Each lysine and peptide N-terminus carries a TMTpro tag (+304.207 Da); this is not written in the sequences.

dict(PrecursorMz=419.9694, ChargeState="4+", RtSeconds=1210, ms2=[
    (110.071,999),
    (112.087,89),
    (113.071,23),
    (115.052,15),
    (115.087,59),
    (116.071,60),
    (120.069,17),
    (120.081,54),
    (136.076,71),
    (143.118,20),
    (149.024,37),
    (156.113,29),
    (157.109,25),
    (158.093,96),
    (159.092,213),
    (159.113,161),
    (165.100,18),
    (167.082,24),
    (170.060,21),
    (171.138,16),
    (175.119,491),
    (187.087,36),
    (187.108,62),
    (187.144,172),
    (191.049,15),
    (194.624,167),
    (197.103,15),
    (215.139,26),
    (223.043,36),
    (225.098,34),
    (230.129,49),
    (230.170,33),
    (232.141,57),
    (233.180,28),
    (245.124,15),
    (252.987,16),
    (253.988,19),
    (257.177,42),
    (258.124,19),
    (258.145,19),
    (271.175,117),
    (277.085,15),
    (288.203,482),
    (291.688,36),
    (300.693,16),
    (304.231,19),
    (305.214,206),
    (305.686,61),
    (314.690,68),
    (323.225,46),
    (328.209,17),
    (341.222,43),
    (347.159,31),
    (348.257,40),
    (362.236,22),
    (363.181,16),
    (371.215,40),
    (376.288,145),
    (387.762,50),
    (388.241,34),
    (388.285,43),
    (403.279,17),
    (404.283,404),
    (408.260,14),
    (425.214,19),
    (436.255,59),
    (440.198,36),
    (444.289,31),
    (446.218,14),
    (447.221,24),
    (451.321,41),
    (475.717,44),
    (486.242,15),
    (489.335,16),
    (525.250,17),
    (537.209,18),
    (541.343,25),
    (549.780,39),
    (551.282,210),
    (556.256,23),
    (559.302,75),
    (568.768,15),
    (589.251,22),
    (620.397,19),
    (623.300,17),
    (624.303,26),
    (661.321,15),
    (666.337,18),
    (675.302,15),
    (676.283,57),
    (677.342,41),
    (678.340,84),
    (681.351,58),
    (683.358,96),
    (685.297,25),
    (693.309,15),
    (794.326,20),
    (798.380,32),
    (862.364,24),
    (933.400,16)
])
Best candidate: VHSVAWSCDGRR
Match confidence: 0.99
Formula: C65[13C]7H114N22[15N]2O20S
Precursor error: -3.1 ppm
From protein: THO complex subunit 3 (THOC3, Q96J01)
Location: 58-69
Stretches of unproven order: S7-D9, G10-R11
Interpreted peaks: 110.071 -> Imm-H | 112.087 -> Imm-R-NH3 | 157.109 -> y1-H2O | 158.093 -> y1-NH3 | 159.092 -> Imm-W | 159.113 -> internal SV-CO | 175.119 -> y1 | 187.108 -> internal SV | 191.049 -> internal SC | 194.624 -> y3 2+ | 197.103 -> internal HS-CO | 225.098 -> internal HS | 230.129 -> internal AW-CO | 258.124 -> internal AW | 258.145 -> internal SVA | 271.175 -> b2 2+ | 305.214 -> intact tag | 305.686 -> b3-H2O 2+ | 314.690 -> b3 2+ | 347.159 -> y6 2+ | 371.215 -> y3-NH3 | 376.288 -> a1 | 388.241 -> y3 | 404.283 -> b1 | 440.198 -> y7 2+ | 475.717 -> y8 2+ | 486.242 -> y4-NH3 | 525.250 -> y9 2+ | 541.343 -> b2 | 568.768 -> y10 2+ | 589.251 -> y5-NH3 | 675.302 -> y6-H2O | 676.283 -> y6-NH3 | 693.309 -> y6 | 862.364 -> y7-NH3 | 933.400 -> y8-NH3

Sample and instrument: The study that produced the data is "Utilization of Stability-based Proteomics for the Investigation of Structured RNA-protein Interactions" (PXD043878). In terms of species, the sample is from Homo sapiens. Experimental condition: strain: LNCaP; material: nuclear lysate. Proteins were proteolysed with trypsin. Instrument: Orbitrap Exploris 480 (fragmentation by HCD).